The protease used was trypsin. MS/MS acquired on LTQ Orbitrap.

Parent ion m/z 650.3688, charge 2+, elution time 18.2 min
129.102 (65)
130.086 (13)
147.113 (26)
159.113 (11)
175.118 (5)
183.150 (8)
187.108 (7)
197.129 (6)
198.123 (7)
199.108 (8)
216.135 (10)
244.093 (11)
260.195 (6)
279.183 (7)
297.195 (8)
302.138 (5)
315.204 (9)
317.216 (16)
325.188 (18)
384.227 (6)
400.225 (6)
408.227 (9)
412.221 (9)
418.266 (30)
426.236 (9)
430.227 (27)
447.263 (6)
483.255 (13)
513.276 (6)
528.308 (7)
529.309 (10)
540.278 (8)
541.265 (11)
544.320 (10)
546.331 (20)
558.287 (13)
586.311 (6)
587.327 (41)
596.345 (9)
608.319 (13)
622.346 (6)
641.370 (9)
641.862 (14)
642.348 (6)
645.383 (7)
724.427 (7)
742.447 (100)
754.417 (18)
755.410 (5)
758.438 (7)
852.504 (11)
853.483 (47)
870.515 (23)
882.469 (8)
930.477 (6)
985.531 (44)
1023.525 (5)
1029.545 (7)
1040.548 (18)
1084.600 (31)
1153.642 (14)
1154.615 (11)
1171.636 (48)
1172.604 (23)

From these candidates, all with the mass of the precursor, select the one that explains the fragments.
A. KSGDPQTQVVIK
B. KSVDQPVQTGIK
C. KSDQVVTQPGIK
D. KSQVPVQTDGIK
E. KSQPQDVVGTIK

Candidate B.

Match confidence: 0.99
Peak annotations:
147.113 y1 +K
260.195 y2 +I
317.216 y3 +G
418.266 y4 +T
546.331 y5 +Q
645.383 y6 +V
742.447 y7 +P
870.515 y8 +Q
985.531 y9 +D
1084.600 y10 +V
1171.636 y11 +S
586.311 y11(2+)
216.135 b2 +KS
315.204 b3 +V
430.227 b4 +D
558.287 b5 +Q
754.417 b7 +PV
882.469 b8 +Q
1040.548 b10 +TG
1153.642 b11 +I
129.102 y1-H2O
130.086 y1-NH3
528.308 y5-H2O
724.427 y7-H2O
852.504 y8-H2O
853.483 y8-NH3
1154.615 y11-NH3
198.123 b2-H2O
199.108 b2-NH3
297.195 b3-H2O
412.221 b4-H2O
540.278 b5-H2O
541.265 b5-NH3
483.255 b9-H2O(2+)
1023.525 b10-NH3
641.370 precursor-H2O(2+)
641.862 precursor-NH3(2+)
159.113 int SV-CO
187.108 int SV
197.129 int PV
244.093 int DQ
302.138 int SVD
325.188 int QPV
426.236 int PVQT
596.345 int PVQTGI